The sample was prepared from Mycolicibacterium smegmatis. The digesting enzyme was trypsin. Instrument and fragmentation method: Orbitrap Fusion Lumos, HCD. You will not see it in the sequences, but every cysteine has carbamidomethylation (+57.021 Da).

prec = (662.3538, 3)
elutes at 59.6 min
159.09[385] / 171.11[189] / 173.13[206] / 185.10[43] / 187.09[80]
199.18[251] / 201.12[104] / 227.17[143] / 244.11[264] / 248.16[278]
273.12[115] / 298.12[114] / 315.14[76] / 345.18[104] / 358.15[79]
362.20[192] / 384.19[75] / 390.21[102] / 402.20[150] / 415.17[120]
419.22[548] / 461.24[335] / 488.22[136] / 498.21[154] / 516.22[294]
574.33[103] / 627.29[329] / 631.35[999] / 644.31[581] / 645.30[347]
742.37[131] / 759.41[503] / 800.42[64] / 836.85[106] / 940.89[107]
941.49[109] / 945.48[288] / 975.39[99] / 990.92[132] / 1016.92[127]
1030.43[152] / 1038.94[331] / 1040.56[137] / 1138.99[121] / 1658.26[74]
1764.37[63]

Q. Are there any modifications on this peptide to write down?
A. No, there is none to report.

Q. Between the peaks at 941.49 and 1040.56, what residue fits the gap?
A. The step is 99.07; valine (V) has residue mass 99.07 and matches it.

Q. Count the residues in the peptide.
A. The peptide is 17 residues long.

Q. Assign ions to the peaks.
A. 159.09 is immonium W, 199.18 is a2, 227.17 is b2, 390.21 is y3, 461.24 is y4, 574.33 is y5, 631.35 is y6, 742.37 is y7-NH3, 759.41 is y7, 941.49 is b8, 945.48 is y8, 1040.56 is b9

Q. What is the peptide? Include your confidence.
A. LIESLQEQVWQGIAQSR
Est. probability: 99%